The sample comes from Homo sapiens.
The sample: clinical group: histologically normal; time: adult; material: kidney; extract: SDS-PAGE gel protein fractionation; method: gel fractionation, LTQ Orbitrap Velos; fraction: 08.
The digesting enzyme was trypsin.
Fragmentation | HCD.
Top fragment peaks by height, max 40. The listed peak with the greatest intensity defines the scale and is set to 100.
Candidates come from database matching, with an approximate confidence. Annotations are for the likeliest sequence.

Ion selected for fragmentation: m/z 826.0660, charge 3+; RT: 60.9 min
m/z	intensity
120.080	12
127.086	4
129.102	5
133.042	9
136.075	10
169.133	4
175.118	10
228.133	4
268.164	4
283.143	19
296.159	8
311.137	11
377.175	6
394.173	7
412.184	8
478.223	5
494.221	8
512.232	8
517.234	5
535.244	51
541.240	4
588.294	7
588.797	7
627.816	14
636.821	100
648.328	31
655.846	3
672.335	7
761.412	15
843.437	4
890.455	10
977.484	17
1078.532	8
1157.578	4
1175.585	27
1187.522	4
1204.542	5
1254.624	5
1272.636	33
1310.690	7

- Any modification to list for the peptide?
  Yes, list carbamylation on K6 and carbamidomethylation on C9.

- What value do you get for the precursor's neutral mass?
  Mass (neutral) 2475.176 Da, computed as (m/z − 1.00728) × 3.

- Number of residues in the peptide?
  21 residues long.

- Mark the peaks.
  175.118 [y1 +R]; 377.175 [y3 +SD]; 478.223 [y4 +T]; 535.244 [y5 +G]; 648.328 [y6 +L]; 761.412 [y7 +L]; 890.455 [y8 +E]; 977.484 [y9 +S]; 1078.532 [y10 +T]; 1175.585 [y11 +P]; 588.294 [y11 2+]; 1272.636 [y12 +P]; 636.821 [y12 2+]; 311.137 [b2 +FY]; 412.184 [b3 +T]; 672.335 [b5 +FL]; 843.437 [b6 +K(+43.01)]; 1204.542 [b9 +NSC(+57.02)]; 517.234 [y5-H2O]; 1157.578 [y11-H2O]; 1254.624 [y12-H2O]; 627.816 [y12-H2O 2+]; 394.173 [b3-H2O]; 541.240 [b4-H2O]; 1187.522 [b9-NH3]; 283.143 [a2]; 296.159 [int(PPT)]; 512.232 [int(PPTSE)]; 120.080 [imm. F]; 133.042 [imm. C(cam)]; 136.075 [imm. Y]; 588.797 [y11 2+ iso1]

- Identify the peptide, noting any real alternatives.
  FYTFLK(+43.01)NSC(+57.02)PPTSELLGTSDR
Match confidence: 0.99

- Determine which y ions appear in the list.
  y1, y3, y4, y5, y6, y7, y8, y9, y10, y11 and y12.

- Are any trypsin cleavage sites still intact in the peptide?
  The peptide contains none.